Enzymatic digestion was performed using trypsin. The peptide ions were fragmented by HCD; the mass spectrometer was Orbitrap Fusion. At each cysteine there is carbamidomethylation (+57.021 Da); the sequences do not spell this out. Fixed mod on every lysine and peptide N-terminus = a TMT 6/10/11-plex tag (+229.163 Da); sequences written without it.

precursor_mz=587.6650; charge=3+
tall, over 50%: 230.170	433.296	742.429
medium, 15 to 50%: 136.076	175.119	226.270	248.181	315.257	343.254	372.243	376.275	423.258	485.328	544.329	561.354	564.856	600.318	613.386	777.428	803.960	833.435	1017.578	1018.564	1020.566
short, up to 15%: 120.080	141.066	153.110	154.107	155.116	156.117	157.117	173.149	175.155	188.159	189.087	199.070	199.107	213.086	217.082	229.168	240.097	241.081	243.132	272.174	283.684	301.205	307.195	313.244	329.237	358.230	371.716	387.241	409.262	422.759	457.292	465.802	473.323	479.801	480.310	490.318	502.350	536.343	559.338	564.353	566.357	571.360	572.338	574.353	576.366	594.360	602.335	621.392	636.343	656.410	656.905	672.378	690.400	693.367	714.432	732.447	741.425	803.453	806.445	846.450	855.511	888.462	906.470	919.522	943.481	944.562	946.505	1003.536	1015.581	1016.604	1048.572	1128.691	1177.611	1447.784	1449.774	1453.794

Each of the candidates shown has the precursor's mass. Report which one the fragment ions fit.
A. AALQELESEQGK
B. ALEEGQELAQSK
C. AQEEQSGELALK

Option: A; peptide: AALQELESEQGK.

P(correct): 99%
Fragment assignments: 376.28 (y1), 433.30 (y2), 561.35 (y3), 690.40 (y4), 777.43 (y5), 906.47 (y6), 301.21 (b1), 372.24 (b2), 485.33 (b3), 613.39 (b4), 742.43 (b5), 855.51 (b6), 544.33 (y3-NH3), 888.46 (y6-H2O), 714.43 (a5), 230.17 (cleaved tag)